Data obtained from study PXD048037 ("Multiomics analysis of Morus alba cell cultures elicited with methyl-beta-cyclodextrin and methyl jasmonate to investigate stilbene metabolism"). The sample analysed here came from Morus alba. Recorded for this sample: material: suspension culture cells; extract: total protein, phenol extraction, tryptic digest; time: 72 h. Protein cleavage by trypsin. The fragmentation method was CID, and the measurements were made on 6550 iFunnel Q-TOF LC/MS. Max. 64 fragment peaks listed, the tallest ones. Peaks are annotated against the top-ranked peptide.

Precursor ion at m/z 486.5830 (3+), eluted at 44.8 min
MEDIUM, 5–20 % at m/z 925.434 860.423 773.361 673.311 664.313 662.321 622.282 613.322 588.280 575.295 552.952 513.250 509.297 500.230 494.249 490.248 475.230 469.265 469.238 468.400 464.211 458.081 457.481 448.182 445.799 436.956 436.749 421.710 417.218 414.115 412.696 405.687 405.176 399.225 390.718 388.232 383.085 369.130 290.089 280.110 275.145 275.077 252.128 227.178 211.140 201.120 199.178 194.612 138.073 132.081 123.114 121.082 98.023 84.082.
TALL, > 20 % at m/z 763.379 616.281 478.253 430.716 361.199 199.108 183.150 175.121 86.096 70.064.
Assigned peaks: 86.10 imm(L/I), 175.12 y1, 199.18 a2, 227.18 b2, 388.23 y3, 616.28 y10²⁺, 664.31 y11-NH3²⁺
Best hit: IIGHDINC(cam)FVNR
Estimated confidence: 90%
Modified residues: carbamidomethylation on C8 | Calculated mass: 1456.7245 Da | Error: +1.8 ppm | Bonds covered: 3 of 11 | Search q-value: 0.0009 | Residues whose order the peaks leave open: G3-F9, V10-N11